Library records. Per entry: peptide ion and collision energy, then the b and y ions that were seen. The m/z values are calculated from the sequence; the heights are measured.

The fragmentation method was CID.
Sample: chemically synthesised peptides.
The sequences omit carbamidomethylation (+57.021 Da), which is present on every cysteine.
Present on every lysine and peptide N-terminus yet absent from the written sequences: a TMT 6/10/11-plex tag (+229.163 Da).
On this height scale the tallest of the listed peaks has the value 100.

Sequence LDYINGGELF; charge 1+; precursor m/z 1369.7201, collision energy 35
734.429 13 b4
749.383 1 y7
848.472 21 b5
905.493 20 b6
962.514 14 b7
1027.473 2 y9
1091.557 91 b8
1204.641 100 b9

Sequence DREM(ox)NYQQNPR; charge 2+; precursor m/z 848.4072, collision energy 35
272.172 5 y2
345.197 11 b1
386.215 1 y3
501.298 7 b2
514.273 3 y4
630.341 9 b3
642.332 3 y5
655.803 1 b8^2
676.312 100 y10^2
712.825 13 b9^2
761.351 9 b10^2
777.376 9 b4
805.395 8 y6
891.419 3 b5
919.438 5 y7
1054.483 1 b6
1066.474 7 y8
1195.516 4 y9
1310.600 3 b8
1351.617 3 y10
1424.643 8 b9
1521.695 1 b10

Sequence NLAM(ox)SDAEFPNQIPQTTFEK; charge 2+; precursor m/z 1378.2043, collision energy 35
457.297 3 b2
505.318 2 y2
528.334 4 b3
652.387 4 y3
675.370 2 b4
753.434 4 y4
854.482 5 y5
877.429 13 b6
948.466 4 b7
982.541 1 y6
1077.508 17 b8
1079.593 100 y7
1192.677 10 y8
1206.601 1 y19^2
1224.577 26 b9
1320.736 3 y9
1321.630 2 b10
1434.779 2 y10
1435.672 3 b11
1531.832 36 y11
1563.731 8 b12
1676.815 24 b13
1678.900 14 y12
1807.943 3 y13
1878.980 10 y14
1994.007 1 y15

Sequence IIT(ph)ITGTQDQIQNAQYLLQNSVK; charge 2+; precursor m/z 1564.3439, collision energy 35
456.338 1 b2
475.344 2 y2
562.376 3 y3
676.419 6 y4
753.927 2 y11^2
804.478 8 y5
817.957 1 y12^2
908.506 2 b6
917.562 12 y6
938.528 1 y14^2
1009.553 3 b7
1030.646 11 y7
1110.595 2 y17^2
1137.612 7 b8
1139.105 4 y18^2
1189.629 12 y19^2
1193.709 12 y8
1246.171 2 y20^2
1252.639 16 b9
1321.768 14 y9
1336.678 7 y21^2
1380.697 8 b10
1392.805 14 y10
1393.220 5 y22^2
1493.781 9 b11
1506.848 100 y11
1621.840 3 b12
1634.906 18 y12
1735.883 5 b13
1747.990 7 y13
1806.920 2 b14
1876.049 17 y14
1934.979 2 b15
1991.076 5 y15

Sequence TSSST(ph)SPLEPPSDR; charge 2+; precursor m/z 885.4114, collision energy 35
331.218 2 b1
377.178 3 y3
418.250 3 b2
455.735 4 y8^2
474.231 3 y4
505.282 3 b3
571.283 100 y5
589.758 2 y10^2
592.314 2 b4
633.274 2 y11^2
676.790 17 y12^2
700.326 5 y6
773.328 11 b5
813.410 8 y7
860.360 9 b6
910.463 15 y8
997.495 37 y9
1070.497 3 b8
1199.539 56 b9
1265.541 1 y11
1296.592 5 b10
1439.605 1 y13
1480.677 2 b12
1595.704 4 b13

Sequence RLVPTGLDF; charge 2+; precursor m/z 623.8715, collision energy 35
281.113 1 y2
427.276 3 b6^2
483.819 8 b7^2
541.332 100 b8^2
598.424 1 b3
649.319 2 y6
853.546 1 b6
966.630 2 b7

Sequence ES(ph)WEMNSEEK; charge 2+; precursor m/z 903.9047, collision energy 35
359.213 39 b1
376.276 66 y1
418.222 4 y5^2
483.742 1 y6^2
505.318 39 y2
526.211 18 b2
548.263 3 y7^2
634.361 15 y3
641.303 4 y8^2
712.290 4 b3
721.393 37 y4
724.802 6 y9^2
835.436 51 y5
841.333 73 b4
966.476 80 y6
972.374 22 b5
1086.417 20 b6
1095.519 49 y7
1173.448 2 b7
1281.598 100 y8
1302.491 7 b8
1431.534 18 b9
1448.597 9 y9

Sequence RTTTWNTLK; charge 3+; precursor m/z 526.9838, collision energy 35
244.163 3 b2^2
245.184 3 y2^2
345.211 8 b4^2
376.276 100 y1
386.271 8 b1
438.250 21 b5^2
445.768 8 y5^2
487.319 26 b2
489.360 84 y2
495.272 74 b6^2
496.292 37 y6^2
545.796 39 b7^2
546.816 11 y7^2
588.367 11 b3
590.407 45 y3
597.340 3 y8^2
602.338 34 b8^2
689.414 11 b4
704.450 34 y4
875.494 5 b5
890.530 5 y5
989.537 5 b6

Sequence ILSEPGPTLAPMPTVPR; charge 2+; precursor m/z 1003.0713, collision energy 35
343.254 10 b1
456.338 17 b2
491.281 1 y9^2
543.370 18 b3
569.341 5 y5
672.413 52 b4
769.466 3 b5
797.434 18 y7
826.487 6 b6
868.471 11 y8
981.555 6 y9
1024.588 2 b8
1137.672 5 b9
1179.655 8 y11
1208.709 13 b10
1236.677 5 y12
1333.730 100 y13
1436.802 5 b12
1462.772 6 y14
1549.804 15 y15
1662.888 13 y16
1733.971 2 b15

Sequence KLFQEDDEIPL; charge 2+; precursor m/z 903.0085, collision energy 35
610.358 4 b6^2
667.871 11 b7^2
732.393 36 b8^2
788.935 100 b9^2
837.461 3 b10^2
847.581 1 b3
1576.862 6 b9

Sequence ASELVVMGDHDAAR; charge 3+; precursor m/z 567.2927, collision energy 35
175.119 4 y1
246.156 2 y2
285.143 22 y5^2
301.207 2 b1
317.193 23 y3
342.657 6 y6^2
371.167 19 y7^2
388.239 1 b2
432.220 17 y4
436.688 30 y8^2
486.222 41 y9^2
517.282 17 b3
535.756 3 y10^2
592.298 3 y11^2
630.366 68 b4
634.829 6 b10^2
656.819 1 y12^2
684.306 15 y6
692.342 26 b11^2
727.861 9 b12^2
729.434 100 b5
741.327 81 y7
763.380 14 b13^2
828.503 49 b6
872.368 46 y8
959.543 5 b7
971.436 16 y9
1016.565 2 b8
1131.592 4 b9

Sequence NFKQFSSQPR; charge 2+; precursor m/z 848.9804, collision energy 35
272.172 8 y2
344.213 9 b1
400.230 4 y3
487.262 9 y4
491.282 11 b2
562.337 7 b5^2
574.294 16 y5
603.843 9 y8^2
605.853 12 b6^2
649.369 14 b7^2
677.377 22 y9^2
713.398 100 b8^2
721.363 18 y6
761.925 16 b9^2
976.598 17 b4
1123.666 14 b5
1206.679 15 y8
1210.698 10 b6
1297.730 11 b7
1353.748 20 y9
1425.789 39 b8
1522.842 22 b9